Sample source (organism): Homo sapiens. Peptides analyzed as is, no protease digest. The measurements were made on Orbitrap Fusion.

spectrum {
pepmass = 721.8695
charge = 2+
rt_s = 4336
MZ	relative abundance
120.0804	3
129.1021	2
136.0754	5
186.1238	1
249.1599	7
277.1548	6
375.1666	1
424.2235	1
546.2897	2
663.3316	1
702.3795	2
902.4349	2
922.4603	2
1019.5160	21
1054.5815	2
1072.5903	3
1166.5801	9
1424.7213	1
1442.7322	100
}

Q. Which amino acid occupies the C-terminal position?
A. Valine, i.e. V.

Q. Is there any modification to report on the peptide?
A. None.

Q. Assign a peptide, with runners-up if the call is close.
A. YLFPGYGVGKQDV
Confidence in the match: 0.99

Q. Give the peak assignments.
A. imm(F) 120.0804 | imm(Y) 136.0754 | a2 249.1599 | b2 277.1548 | PGYG internal 375.1666 | b3 424.2235 | y5 546.2897 | b12 2+ 663.3316 | y7 702.3795 | y9 922.4603 | y10 1019.5160 | y11 1166.5801 | p 1442.7322

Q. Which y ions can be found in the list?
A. y5, y7, y9, y10 and y11.

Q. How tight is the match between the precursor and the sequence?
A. Theoretical m/z = 721.8694, thus error = +0.2 ppm.

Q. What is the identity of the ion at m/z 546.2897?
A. What appears at m/z 546.2897 is y5, namely the last 5 residues (GKQDV), charge 1+.